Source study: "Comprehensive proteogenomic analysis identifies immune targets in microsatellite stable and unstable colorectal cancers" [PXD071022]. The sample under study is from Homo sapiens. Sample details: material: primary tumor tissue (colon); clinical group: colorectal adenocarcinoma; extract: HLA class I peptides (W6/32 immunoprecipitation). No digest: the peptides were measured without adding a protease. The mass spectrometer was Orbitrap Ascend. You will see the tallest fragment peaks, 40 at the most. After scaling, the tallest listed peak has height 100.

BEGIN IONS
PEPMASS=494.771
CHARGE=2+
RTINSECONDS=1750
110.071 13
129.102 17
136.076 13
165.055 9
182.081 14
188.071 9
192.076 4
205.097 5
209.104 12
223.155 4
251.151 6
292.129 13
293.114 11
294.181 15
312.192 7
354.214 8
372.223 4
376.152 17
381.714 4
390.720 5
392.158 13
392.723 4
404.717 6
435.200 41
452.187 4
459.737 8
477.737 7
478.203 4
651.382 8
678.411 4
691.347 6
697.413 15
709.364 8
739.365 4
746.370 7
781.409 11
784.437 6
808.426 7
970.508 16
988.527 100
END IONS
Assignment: RKAGVGQSW - probable, 90%
Elemental formula: C43H69N15O12 | Calculated monoisotopic mass: 987.5250 Da | Intensity explained: 30% | Cleavages seen: 2 of 8 | Taxon: Homo sapiens | Residues the ladder does not order: R1-Q7
Ion assignments: 205.097 is y1, 292.129 is y2, 697.413 is b7, 784.437 is b8, 392.723 is b8^2+, 988.527 is parent